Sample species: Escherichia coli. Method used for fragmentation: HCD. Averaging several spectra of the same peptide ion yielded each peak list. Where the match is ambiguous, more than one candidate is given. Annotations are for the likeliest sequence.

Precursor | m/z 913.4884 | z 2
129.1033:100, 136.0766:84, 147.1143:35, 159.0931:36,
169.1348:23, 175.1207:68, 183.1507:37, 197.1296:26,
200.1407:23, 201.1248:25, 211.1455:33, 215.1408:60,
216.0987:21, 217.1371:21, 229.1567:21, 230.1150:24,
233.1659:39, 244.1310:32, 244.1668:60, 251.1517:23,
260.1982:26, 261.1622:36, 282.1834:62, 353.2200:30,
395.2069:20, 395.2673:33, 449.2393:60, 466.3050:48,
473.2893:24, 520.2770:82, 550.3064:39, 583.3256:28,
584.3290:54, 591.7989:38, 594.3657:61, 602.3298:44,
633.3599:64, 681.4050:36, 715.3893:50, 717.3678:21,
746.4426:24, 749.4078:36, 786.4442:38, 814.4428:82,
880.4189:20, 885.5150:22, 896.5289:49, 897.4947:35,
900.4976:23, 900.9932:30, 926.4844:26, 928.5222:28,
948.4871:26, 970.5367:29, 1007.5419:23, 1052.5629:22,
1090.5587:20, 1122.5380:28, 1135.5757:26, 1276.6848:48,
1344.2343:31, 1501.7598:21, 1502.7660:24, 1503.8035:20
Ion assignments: y1 at 147.1143; y2 at 260.1982; y9 at 1007.5419; y12 at 1276.6848; y15 at 1503.8035; b6 at 550.3064; b10 at 948.4871; y1-H2O at 129.1033; y10-H2O at 1090.5587; Y immonium at 136.0766
Best hit: PPQVGAPATEYAALAELK, 0.90
Modified residues: none; Organism: Escherichia coli; Order taken from the database: P1-Q3, V4-A6, P7-T9, Y11-E16